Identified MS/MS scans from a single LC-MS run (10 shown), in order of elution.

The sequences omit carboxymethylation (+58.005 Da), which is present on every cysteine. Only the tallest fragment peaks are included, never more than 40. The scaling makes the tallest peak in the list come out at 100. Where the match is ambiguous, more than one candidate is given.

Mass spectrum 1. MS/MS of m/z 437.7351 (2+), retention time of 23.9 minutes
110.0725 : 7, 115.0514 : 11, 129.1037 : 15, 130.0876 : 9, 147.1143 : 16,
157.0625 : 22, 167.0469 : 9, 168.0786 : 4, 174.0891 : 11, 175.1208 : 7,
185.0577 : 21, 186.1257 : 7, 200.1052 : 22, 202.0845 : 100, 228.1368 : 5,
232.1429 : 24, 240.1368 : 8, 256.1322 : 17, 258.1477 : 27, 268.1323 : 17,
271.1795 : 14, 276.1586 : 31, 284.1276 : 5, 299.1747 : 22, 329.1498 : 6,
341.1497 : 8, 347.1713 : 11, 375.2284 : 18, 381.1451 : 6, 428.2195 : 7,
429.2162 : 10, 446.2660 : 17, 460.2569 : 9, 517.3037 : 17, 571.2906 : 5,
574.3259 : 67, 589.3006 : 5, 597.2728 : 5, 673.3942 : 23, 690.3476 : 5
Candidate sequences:
- SNVGAAVEK (confidence 99%)
Stretches of unproven order: S1-N2
Fragment ions: 147.1143 y1+; 276.1586 y2+; 375.2284 y3+; 446.2660 y4+; 517.3037 y5+; 574.3259 y6+; 673.3942 y7+; 202.0845 b2+; 429.2162 b5+; 129.1037 y1-H2O+; 130.0876 y1-NH3+; 258.1477 y2-H2O+; 185.0577 b2-NH3+; 284.1276 b3-NH3+; 341.1497 b4-NH3+; 174.0891 a2+; 200.1052 int GAA; 228.1368 int VGA; 299.1747 int VGAA

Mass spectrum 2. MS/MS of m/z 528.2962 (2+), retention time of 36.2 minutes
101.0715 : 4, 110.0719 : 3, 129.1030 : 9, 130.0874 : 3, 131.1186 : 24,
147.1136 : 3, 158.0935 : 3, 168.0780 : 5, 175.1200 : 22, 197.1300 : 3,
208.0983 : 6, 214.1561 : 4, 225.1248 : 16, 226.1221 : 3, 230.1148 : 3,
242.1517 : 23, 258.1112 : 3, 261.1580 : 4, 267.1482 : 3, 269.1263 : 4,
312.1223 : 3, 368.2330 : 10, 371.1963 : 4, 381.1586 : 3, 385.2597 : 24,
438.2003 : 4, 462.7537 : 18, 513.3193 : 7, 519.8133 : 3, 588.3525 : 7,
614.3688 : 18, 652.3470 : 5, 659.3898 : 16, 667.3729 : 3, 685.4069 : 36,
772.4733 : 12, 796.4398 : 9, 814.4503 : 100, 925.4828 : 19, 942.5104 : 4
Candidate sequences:
- LQEATQPLR (confidence 99%)
Stretches of unproven order: P7-L8
Fragment ions: 175.1200 y1+; 385.2597 y3+; 513.3193 y4+; 614.3688 y5+; 685.4069 y6+; 814.4503 y7+; 942.5104 y8+; 242.1517 b2+; 371.1963 b3+; 158.0935 y1-NH3+; 368.2330 y3-NH3+; 796.4398 y7-H2O+; 925.4828 y8-NH3+; 462.7537 y8-H2O++; 225.1248 b2-NH3+; 214.1561 a2+; 226.1221 int QP; 230.1148 int TQ; 258.1112 int QE; 101.0715 Q immonium

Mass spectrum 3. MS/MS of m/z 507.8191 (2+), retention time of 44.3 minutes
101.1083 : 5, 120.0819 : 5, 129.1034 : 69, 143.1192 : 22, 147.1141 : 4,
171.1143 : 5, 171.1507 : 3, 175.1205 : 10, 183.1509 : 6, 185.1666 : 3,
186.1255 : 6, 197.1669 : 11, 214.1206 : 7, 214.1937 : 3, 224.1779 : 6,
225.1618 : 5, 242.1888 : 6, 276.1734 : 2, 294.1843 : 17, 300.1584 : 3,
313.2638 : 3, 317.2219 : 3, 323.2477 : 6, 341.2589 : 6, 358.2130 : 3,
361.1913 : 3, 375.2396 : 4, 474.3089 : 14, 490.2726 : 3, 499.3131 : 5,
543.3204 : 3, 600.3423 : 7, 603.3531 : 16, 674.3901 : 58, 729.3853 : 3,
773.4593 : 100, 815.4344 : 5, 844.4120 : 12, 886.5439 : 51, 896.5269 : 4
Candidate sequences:
- KLVAEVSLR (confidence 99%)
Stretches of unproven order: S7-L8
Fragment ions: 175.1205 y1+; 375.2396 y3+; 474.3089 y4+; 603.3531 y5+; 674.3901 y6+; 773.4593 y7+; 886.5439 y8+; 242.1888 b2+; 341.2589 b3+; 358.2130 y3-NH3+; 224.1779 b2-H2O+; 225.1618 b2-NH3+; 323.2477 b3-H2O+; 101.1083 a1+; 214.1937 a2+; 313.2638 a3+; 499.3131 precursor-NH3++; 143.1192 int VA-CO; 171.1143 int VA; 300.1584 int VAE

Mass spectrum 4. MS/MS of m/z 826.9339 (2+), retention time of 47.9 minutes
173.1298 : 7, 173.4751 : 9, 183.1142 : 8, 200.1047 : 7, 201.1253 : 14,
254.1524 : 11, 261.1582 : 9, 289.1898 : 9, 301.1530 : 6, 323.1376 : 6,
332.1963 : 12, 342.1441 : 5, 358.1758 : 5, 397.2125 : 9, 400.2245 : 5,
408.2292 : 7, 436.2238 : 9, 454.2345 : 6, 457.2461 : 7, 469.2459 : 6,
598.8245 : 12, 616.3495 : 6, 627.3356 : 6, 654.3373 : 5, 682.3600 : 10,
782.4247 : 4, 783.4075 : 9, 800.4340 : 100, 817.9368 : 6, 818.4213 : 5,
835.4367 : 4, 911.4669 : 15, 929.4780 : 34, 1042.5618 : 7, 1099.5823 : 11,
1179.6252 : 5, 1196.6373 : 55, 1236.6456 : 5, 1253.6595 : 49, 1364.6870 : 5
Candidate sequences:
- VTAQGPGLEPSGNIANK (confidence 99%)
Stretches of unproven order: V1-T2, A3-Q4, P10-S11, G12-I14, N16-K17
Fragment ions: 261.1582 y2+; 332.1963 y3+; 616.3495 y6+; 800.4340 y8+; 929.4780 y9+; 1042.5618 y10+; 1099.5823 y11+; 1196.6373 y12+; 598.8245 y12++; 1253.6595 y13+; 627.3356 y13++; 201.1253 b2+; 400.2245 b4+; 457.2461 b5+; 782.4247 y8-H2O+; 783.4075 y8-NH3+; 911.4669 y9-H2O+; 1364.6870 y14-NH3+; 682.3600 y14-H2O++; 183.1142 b2-H2O+; 254.1524 b3-H2O+; 835.4367 b9-H2O+; 173.1298 a2+; 817.9368 precursor-H2O++; 818.4213 precursor-NH3++; 200.1047 int AQ; 301.1530 int TAQ; 358.1758 int TAQG; 397.2125 int PGLE; 469.2459 int PSGNI

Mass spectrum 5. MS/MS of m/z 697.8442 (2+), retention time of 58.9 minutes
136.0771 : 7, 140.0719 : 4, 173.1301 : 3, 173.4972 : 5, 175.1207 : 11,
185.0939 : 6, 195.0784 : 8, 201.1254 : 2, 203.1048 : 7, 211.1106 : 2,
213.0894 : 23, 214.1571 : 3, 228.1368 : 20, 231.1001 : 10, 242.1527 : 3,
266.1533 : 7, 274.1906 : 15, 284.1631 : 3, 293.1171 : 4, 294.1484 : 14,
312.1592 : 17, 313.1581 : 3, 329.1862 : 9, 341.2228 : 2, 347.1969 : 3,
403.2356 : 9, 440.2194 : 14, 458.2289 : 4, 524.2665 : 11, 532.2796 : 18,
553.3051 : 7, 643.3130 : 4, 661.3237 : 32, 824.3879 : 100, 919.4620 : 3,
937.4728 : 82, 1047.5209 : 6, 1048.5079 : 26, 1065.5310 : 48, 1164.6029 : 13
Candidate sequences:
- ETVQLYEEEVR (confidence 99%)
Stretches of unproven order: E1-T2
Fragment ions: 175.1207 y1+; 274.1906 y2+; 403.2356 y3+; 532.2796 y4+; 661.3237 y5+; 824.3879 y6+; 937.4728 y7+; 1065.5310 y8+; 1164.6029 y9+; 231.1001 b2+; 458.2289 b4+; 643.3130 y5-H2O+; 919.4620 y7-H2O+; 1047.5209 y8-H2O+; 1048.5079 y8-NH3+; 524.2665 y8-H2O++; 213.0894 b2-H2O+; 312.1592 b3-H2O+; 440.2194 b4-H2O+; 553.3051 b5-H2O+; 203.1048 a2+; 173.1301 int TV-CO; 201.1254 int TV; 214.1571 int QL-CO; 228.1368 int VQ; 242.1527 int QL; 293.1171 int YE; 329.1862 int TVQ; 341.2228 int VQL; 136.0771 Y immonium

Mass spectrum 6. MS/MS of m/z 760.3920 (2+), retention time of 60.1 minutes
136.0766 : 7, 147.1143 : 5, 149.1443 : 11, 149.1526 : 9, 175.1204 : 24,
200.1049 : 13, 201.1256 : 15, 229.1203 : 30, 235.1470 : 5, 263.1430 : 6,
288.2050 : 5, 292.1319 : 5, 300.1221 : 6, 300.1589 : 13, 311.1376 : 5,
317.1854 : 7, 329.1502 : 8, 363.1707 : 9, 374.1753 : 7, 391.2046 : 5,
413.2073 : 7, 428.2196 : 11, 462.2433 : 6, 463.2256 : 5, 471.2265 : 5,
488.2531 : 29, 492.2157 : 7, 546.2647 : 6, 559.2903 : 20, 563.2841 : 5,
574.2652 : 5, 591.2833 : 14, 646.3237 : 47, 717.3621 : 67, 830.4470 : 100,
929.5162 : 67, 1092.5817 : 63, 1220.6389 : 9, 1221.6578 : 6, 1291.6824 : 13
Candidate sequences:
- VEAQYVLASAPTDR (confidence 99%)
Species: Sus scrofa
Stretches of unproven order: V1-E2, P11-D13
Fragment ions: 175.1204 y1+; 488.2531 y4+; 559.2903 y5+; 646.3237 y6+; 717.3621 y7+; 830.4470 y8+; 929.5162 y9+; 1092.5817 y10+; 1220.6389 y11+; 1291.6824 y12+; 229.1203 b2+; 300.1589 b3+; 428.2196 b4+; 591.2833 b5+; 374.1753 y3-NH3+; 471.2265 y4-NH3+; 201.1256 a2+; 200.1049 int AQ; 235.1470 int YV-CO; 263.1430 int YV; 292.1319 int QY; 311.1376 int EAQ-H2O; 329.1502 int EAQ; 363.1707 int AQY; 391.2046 int QYV; 462.2433 int AQYV; 492.2157 int EAQY; 136.0766 Y immonium

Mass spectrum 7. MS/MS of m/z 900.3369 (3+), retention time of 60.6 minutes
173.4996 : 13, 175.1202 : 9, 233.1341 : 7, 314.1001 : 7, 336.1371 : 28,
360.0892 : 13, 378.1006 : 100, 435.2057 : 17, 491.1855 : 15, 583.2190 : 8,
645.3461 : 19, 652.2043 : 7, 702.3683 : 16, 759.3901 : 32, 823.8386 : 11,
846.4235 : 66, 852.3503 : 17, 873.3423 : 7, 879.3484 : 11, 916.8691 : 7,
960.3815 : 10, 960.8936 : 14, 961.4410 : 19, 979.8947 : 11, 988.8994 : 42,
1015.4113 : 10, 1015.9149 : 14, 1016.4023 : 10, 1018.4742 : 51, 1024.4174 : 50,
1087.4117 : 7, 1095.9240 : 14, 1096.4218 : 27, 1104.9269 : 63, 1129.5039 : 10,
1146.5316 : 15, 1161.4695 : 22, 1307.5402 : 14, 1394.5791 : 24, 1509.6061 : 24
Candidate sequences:
- DDM(ox)LCAGSEGHDSCQGDSGGPLVCR (confidence 99%)
Stretches of unproven order: D1-M3, G16-D17, P21-L22
Fragment ions: 175.1202 y1+; 336.1371 y2+; 435.2057 y3+; 645.3461 y5+; 702.3683 y6+; 759.3901 y7+; 846.4235 y8+; 1018.4742 y10+; 1146.5316 y11+; 1307.5402 y12+; 1394.5791 y13+; 1509.6061 y14+; 823.8386 y15++; 852.3503 y16++; 916.8691 y17++; 960.3815 y18++; 988.8994 y19++; 1024.4174 y20++; 1104.9269 y21++; 1161.4695 y22++; 378.1006 b3+; 491.1855 b4+; 652.2043 b5+; 1129.5039 y11-NH3+; 979.8947 y19-H2O++; 1015.4113 y20-H2O++; 1095.9240 y21-H2O++; 1096.4218 y21-NH3++; 314.1001 b3-CH4SO+; 360.0892 b3-H2O+; 1015.9149 y20-H2O++ M+1

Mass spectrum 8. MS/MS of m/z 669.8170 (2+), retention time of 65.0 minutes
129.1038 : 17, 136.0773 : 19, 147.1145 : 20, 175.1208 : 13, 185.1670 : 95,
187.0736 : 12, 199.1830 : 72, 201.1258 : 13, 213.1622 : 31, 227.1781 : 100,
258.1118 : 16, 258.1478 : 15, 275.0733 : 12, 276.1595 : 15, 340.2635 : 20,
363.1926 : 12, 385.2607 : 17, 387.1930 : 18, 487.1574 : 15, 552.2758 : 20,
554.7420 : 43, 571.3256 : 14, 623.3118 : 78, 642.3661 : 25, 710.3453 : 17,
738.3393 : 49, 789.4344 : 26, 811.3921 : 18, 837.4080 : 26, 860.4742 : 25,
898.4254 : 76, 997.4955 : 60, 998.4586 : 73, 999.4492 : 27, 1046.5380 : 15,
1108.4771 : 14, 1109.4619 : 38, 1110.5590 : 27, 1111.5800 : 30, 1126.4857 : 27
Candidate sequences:
- LVQCVDAFEEK (confidence 99%)
Stretches of unproven order: L1-V2, Q3-C4, F8-E9
Fragment ions: 147.1145 y1+; 276.1595 y2+; 552.2758 y4+; 623.3118 y5+; 738.3393 y6+; 837.4080 y7+; 1126.4857 y9+; 213.1622 b2+; 129.1038 y1-H2O+; 258.1478 y2-H2O+; 387.1930 y3-H2O+; 1108.4771 y9-H2O+; 1109.4619 y9-NH3+; 554.7420 y9-H2O++; 185.1670 a2+
Further peaks fit a co-eluting peptide: LLIVSTSPYSEK, charge 2, m/z 668.87; its peaks: 227.1781 b2+; 340.2635 b3+; 363.1926 y3+; 710.3453 y6+; 811.3921 y7+; 898.4254 y8+; 997.4955 y9+

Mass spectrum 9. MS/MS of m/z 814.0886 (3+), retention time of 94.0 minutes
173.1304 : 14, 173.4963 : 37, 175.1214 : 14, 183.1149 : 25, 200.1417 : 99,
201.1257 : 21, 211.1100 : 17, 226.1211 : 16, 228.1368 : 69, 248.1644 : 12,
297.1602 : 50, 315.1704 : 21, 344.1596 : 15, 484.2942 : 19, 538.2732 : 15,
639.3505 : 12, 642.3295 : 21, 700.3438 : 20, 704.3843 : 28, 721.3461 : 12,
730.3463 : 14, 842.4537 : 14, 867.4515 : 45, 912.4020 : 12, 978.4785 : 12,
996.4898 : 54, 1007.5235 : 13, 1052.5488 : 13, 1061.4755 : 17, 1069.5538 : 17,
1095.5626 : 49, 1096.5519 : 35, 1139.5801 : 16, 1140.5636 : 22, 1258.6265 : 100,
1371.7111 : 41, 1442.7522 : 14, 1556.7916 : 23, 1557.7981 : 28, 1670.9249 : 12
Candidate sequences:
- NLSLSQQLNAIYVEYGYHVTK (confidence 99%)
Stretches of unproven order: N1-L2, L4-L8, G16-Y17, H18-V19, T20-K21
Fragment ions: 248.1644 y2+; 484.2942 y4+; 704.3843 y6+; 867.4515 y7+; 996.4898 y8+; 1095.5626 y9+; 1258.6265 y10+; 1371.7111 y11+; 1442.7522 y12+; 1556.7916 y13+; 228.1368 b2+; 315.1704 b3+; 978.4785 y8-H2O+; 211.1100 b2-NH3+; 297.1602 b3-H2O+; 1052.5488 b10-NH3+; 200.1417 a2+; 173.1304 int LS-CO; 183.1149 int LS-H2O; 201.1257 int LS; 344.1596 int SQQ; 1557.7981 y13+ M+1

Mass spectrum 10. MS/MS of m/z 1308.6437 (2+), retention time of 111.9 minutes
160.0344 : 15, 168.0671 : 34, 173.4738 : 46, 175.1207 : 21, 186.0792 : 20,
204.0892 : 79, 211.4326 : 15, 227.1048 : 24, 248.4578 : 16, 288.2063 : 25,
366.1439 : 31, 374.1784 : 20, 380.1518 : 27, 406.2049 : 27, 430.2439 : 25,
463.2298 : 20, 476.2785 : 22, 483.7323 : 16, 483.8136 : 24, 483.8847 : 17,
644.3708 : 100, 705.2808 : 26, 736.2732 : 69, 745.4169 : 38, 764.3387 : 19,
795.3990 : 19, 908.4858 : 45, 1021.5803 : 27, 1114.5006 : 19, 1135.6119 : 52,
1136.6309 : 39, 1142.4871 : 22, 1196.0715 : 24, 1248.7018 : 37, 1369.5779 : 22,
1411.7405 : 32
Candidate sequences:
- LIPEFSEDCLYLNIYTPADLTK (confidence 90%)
Stretches of unproven order: L1-Y11, P17-A18, D19-K22
Fragment ions: 476.2785 y4+; 644.3708 y6+; 745.4169 y7+; 908.4858 y8+; 1021.5803 y9+; 1135.6119 y10+; 1248.7018 y11+; 374.1784 int PEF; 705.2808 int PEFSED

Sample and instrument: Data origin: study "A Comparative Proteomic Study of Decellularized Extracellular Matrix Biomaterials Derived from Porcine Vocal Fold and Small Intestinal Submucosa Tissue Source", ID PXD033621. The biological material was derived from Sus scrofa. Sample details: material: small intestinal submucosa; treatment: decellularized (commercial). Protein digestion was performed with trypsin. MS instrument: Orbitrap Fusion.